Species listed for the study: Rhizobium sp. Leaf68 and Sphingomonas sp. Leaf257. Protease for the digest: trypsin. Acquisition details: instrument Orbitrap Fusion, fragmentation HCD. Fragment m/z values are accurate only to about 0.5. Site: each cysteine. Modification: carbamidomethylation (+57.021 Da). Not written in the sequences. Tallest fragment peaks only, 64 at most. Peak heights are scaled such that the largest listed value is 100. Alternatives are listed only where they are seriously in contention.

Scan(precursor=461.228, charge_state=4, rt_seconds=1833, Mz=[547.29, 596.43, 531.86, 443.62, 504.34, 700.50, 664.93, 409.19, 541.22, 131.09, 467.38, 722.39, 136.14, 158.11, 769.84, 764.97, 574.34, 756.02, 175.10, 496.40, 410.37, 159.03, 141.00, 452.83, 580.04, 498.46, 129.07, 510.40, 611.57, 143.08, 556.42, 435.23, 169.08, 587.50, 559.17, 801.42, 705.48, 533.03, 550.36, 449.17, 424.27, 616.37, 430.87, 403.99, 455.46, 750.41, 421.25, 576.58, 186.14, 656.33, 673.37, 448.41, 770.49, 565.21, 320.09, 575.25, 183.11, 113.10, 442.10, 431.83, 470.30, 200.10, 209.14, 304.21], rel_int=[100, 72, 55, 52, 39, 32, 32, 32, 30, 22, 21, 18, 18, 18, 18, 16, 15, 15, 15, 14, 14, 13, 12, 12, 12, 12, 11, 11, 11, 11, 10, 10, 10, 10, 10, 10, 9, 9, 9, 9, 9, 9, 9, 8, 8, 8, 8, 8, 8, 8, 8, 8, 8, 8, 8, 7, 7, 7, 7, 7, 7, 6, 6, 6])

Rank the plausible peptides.
NAQEAHEAIRPTDFSR
Certainty: secure
Alternative assignments: n/a

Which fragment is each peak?
175.10 y1, 409.19 y3, 722.39 y6, 496.40 y8^2, 531.86 y9^2, 596.43 y10^2, 664.93 y11^2, 443.62 y11^3, 700.50 y12^2, 764.97 y13^2, 186.14 b2, 169.08 b2-NH3, 158.11 a2 or y1-NH3

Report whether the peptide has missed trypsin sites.
No missed cleavages.

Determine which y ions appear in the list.
y1, y3, y6, y8, y9, y10, y11, y12 and y13.

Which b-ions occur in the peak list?
b2.